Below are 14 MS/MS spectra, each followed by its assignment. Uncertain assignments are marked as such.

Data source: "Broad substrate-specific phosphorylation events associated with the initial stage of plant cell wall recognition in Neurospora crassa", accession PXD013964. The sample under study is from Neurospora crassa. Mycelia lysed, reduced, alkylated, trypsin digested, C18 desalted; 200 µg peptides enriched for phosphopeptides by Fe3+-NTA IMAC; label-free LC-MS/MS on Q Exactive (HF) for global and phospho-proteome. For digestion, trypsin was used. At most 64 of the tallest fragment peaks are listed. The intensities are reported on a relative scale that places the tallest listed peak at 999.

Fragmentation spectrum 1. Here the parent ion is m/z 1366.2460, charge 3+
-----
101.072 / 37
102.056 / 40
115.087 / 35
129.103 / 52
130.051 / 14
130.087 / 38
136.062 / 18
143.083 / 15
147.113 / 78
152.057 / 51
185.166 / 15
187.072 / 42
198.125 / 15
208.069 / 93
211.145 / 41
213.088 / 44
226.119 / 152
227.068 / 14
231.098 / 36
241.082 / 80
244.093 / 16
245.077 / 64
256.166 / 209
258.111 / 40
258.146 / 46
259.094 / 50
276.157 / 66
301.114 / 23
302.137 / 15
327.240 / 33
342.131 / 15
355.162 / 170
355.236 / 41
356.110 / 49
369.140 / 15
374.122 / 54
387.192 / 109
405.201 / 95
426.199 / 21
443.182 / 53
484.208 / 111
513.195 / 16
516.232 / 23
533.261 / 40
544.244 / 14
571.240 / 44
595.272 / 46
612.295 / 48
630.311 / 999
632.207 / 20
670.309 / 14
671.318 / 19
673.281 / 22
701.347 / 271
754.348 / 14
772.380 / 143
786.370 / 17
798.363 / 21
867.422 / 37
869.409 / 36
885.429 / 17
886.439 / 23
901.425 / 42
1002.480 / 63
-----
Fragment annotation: nothing assigned
Proposed peptides: unidentified

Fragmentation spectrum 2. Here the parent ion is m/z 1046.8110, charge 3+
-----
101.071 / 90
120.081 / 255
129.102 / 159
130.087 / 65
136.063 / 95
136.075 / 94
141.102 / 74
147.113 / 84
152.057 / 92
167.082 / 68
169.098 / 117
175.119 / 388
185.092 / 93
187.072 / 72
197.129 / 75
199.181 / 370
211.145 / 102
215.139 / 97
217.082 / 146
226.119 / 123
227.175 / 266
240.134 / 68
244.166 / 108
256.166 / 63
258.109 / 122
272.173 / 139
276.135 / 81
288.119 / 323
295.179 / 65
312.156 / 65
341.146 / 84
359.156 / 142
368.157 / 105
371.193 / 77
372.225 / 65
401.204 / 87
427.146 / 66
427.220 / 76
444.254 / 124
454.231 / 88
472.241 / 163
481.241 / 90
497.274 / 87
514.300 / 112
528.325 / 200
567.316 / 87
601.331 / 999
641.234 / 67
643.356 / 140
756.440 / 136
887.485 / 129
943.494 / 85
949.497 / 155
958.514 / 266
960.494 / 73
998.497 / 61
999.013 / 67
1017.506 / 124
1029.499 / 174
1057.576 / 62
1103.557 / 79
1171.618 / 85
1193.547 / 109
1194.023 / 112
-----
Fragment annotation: 101.071 [Imm-Q] | 129.102 [y1-H2O] | 130.087 [y1-NH3] | 147.113 [y1] | 199.181 [a2] | 227.175 [b2] | 240.134 [AAP internal] | 258.109 [DAA internal] | 288.119 [TDA internal] | 359.156 [TDAA internal] | 372.225 [y3] | 401.204 [LTDA internal] | 528.325 [y4] | 567.316 [b6-H2O] | 643.356 [y5] | 756.440 [y6] | 887.485 [y7] | 958.514 [y8] | 1057.576 [y9] | 1171.618 [y10]
Proposed peptides:
1) LLTDAAPS[Phospho]DDEDEGDLTQNVAMIDRPQK picked at isotope +1 (0.90)

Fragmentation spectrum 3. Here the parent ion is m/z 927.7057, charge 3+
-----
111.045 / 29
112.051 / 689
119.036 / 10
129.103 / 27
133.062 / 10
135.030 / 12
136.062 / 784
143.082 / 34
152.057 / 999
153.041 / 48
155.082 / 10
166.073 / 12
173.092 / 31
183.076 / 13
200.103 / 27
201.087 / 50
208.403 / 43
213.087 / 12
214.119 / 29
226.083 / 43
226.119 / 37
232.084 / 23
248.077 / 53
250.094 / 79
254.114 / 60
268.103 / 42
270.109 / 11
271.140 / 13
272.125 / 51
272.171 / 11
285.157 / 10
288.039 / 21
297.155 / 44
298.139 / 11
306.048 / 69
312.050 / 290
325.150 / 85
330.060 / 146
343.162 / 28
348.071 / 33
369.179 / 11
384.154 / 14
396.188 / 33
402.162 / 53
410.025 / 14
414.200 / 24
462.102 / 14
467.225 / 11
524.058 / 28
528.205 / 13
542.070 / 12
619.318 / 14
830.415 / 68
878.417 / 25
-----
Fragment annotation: nothing assigned
Proposed peptides: unidentified

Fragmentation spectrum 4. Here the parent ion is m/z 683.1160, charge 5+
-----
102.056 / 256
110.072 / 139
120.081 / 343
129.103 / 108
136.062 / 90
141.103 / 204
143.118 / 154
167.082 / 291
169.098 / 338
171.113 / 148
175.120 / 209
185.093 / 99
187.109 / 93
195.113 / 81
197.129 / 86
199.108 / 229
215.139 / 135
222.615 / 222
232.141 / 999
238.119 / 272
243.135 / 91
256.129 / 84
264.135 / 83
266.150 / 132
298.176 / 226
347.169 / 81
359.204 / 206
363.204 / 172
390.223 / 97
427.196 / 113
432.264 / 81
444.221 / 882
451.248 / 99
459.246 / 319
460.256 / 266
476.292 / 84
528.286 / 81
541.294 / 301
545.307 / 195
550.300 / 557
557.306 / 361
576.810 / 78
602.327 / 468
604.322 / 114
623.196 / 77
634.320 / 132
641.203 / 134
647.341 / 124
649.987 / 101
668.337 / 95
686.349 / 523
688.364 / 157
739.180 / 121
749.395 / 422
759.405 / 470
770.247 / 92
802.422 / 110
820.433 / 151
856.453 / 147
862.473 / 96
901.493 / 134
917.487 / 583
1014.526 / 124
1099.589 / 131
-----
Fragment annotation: nothing assigned
Proposed peptides: no confident match

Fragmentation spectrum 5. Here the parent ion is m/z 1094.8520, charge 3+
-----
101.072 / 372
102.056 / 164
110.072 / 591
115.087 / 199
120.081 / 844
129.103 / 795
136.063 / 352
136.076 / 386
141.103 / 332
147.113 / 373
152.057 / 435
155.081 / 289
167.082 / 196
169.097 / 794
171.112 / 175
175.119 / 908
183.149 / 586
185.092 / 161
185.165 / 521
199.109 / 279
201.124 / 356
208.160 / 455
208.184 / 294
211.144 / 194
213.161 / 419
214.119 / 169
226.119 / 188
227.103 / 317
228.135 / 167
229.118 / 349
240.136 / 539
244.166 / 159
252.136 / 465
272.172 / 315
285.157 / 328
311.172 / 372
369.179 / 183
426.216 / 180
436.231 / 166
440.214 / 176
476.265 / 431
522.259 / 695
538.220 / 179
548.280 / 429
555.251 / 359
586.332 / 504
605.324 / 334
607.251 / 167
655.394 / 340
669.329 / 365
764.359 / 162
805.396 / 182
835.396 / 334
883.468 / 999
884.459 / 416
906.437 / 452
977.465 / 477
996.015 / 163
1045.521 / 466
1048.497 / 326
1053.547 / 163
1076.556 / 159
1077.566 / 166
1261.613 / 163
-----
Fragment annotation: nothing assigned
Proposed peptides: unidentified

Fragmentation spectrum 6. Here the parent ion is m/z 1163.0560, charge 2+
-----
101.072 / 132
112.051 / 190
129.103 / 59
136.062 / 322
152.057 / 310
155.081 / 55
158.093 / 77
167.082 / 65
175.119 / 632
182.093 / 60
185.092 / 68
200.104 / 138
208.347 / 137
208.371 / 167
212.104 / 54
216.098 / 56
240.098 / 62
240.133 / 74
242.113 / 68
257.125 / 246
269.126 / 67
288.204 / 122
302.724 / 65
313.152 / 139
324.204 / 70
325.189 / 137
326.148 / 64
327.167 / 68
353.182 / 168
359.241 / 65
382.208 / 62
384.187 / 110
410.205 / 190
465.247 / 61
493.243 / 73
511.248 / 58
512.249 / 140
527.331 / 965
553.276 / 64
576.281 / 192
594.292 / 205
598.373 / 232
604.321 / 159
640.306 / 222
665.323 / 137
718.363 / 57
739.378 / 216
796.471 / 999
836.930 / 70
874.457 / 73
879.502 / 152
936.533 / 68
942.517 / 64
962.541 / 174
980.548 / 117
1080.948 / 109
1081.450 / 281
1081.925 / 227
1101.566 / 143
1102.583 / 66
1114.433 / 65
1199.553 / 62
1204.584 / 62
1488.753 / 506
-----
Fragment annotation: nothing assigned
Proposed peptides: unassigned

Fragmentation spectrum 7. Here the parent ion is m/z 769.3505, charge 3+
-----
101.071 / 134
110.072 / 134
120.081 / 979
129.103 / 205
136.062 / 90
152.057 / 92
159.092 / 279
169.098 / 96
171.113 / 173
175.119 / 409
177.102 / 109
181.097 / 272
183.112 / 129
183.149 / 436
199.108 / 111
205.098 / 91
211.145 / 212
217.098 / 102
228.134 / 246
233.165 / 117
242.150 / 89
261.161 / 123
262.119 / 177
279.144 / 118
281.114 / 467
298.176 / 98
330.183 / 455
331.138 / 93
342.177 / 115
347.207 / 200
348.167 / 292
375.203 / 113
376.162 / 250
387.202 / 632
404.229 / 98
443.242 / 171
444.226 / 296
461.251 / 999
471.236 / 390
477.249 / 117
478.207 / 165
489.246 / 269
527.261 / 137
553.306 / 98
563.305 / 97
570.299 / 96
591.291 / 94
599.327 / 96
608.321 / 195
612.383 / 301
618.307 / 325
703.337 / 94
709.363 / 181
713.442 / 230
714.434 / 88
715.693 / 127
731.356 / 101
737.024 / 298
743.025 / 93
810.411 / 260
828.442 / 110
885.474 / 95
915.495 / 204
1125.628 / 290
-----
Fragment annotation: nothing assigned
Proposed peptides: unidentified

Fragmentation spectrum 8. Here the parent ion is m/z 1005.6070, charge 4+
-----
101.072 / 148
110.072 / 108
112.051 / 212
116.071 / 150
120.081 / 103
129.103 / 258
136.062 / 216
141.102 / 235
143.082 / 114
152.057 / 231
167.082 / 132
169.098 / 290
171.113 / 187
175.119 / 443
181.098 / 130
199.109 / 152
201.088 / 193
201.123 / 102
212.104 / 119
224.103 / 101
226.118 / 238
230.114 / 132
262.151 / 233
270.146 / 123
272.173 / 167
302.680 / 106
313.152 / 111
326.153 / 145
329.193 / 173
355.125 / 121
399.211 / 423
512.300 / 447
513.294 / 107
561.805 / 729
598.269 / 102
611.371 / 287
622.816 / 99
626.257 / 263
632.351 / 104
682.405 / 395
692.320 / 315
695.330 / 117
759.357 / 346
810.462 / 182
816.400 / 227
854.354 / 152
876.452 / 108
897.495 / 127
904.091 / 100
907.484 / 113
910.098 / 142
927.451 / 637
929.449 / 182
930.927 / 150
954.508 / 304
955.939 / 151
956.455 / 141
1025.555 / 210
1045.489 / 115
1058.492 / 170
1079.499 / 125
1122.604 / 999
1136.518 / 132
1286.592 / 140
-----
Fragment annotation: nothing assigned
Proposed peptides: no confident match

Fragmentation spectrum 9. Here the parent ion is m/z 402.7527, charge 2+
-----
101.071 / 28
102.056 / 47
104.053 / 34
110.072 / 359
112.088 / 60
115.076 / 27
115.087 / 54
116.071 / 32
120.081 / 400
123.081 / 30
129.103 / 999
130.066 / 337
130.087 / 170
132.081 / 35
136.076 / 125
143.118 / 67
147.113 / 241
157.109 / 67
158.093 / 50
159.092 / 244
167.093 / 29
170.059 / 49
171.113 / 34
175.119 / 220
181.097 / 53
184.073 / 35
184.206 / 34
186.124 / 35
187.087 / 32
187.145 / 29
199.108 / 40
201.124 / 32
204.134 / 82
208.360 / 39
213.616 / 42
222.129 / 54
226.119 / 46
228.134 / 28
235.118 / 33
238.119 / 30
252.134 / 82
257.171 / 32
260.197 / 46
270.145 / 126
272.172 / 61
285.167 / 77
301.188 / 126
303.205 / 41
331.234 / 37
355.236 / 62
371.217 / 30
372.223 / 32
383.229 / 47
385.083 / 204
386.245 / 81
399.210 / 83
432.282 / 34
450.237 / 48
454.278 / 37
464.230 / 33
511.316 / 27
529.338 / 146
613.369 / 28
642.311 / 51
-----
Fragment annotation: nothing assigned
Proposed peptides: unknown

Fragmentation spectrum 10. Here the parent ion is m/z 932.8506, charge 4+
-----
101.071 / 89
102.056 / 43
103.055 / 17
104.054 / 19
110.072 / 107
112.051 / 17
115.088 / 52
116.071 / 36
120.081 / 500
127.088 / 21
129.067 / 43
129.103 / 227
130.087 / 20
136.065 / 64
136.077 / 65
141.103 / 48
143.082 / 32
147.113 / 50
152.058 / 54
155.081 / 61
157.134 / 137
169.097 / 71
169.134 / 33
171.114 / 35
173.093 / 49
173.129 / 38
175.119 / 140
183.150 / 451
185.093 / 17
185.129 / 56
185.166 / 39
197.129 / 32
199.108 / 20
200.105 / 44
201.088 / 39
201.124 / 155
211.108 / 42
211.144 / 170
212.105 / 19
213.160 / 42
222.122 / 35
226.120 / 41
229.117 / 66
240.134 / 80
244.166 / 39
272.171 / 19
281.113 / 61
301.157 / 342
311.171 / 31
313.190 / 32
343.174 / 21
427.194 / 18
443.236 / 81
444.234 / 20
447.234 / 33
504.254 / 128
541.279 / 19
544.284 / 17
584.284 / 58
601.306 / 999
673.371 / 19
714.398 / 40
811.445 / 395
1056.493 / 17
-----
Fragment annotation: nothing assigned
Proposed peptides: no reliable match

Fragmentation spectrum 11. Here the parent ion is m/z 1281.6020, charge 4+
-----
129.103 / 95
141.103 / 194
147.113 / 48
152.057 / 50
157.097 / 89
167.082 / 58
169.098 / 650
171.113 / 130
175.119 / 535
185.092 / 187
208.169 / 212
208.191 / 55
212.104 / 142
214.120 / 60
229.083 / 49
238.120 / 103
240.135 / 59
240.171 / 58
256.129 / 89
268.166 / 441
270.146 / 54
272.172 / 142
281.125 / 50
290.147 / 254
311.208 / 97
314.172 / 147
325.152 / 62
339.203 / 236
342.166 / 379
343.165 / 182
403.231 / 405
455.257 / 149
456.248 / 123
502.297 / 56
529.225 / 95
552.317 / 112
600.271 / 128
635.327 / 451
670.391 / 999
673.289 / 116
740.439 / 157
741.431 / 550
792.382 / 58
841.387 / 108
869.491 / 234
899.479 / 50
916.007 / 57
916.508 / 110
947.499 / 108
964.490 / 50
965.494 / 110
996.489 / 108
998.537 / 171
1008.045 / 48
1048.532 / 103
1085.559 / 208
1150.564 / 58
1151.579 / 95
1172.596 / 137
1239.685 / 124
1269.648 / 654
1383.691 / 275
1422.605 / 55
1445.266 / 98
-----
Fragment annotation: nothing assigned
Proposed peptides: no confident match

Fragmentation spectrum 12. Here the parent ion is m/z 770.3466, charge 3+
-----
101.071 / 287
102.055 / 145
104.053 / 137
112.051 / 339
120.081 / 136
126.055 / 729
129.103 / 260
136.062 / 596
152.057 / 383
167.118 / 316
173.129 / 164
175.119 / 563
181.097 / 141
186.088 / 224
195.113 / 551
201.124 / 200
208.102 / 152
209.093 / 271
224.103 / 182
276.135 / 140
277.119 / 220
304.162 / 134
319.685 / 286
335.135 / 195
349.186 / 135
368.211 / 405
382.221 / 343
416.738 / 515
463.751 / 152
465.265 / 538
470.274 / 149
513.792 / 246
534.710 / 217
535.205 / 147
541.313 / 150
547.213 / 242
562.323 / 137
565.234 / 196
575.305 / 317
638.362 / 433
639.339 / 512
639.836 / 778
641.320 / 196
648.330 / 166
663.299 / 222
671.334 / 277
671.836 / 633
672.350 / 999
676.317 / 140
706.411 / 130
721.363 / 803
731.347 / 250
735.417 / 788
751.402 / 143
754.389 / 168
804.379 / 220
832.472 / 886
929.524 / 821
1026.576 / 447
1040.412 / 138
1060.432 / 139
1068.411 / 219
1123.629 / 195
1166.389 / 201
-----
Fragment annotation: nothing assigned
Proposed peptides: unidentified

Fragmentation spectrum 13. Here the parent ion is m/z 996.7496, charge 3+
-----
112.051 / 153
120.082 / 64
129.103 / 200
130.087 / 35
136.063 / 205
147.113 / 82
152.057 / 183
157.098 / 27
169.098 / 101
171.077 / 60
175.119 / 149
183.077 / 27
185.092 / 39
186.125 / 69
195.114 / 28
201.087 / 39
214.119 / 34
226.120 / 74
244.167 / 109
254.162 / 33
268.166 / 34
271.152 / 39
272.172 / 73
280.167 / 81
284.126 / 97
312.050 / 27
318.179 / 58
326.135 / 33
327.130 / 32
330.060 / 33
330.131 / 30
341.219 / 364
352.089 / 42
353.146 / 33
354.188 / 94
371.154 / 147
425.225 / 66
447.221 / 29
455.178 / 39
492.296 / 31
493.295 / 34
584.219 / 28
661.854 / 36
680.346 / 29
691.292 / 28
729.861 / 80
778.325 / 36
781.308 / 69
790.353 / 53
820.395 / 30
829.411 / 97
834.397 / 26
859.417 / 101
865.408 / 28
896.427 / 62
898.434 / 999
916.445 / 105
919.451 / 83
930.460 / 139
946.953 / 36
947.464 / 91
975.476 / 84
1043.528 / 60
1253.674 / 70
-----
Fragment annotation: nothing assigned
Proposed peptides: unknown

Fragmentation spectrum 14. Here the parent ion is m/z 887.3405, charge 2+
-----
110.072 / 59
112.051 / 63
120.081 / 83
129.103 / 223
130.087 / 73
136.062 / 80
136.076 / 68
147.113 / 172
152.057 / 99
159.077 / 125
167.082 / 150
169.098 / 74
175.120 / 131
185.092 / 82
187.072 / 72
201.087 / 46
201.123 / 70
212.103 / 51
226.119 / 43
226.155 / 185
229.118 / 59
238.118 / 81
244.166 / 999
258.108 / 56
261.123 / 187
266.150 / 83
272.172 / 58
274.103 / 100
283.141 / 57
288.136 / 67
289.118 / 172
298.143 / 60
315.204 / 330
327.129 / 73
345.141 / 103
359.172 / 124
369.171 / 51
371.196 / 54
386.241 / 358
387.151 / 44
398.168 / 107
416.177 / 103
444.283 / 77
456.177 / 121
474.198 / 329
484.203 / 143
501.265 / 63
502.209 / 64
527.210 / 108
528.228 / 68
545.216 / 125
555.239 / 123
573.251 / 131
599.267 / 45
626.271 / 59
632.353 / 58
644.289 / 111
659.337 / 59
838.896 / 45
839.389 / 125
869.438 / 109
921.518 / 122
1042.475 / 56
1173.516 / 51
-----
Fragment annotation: nothing assigned
Proposed peptides: not identified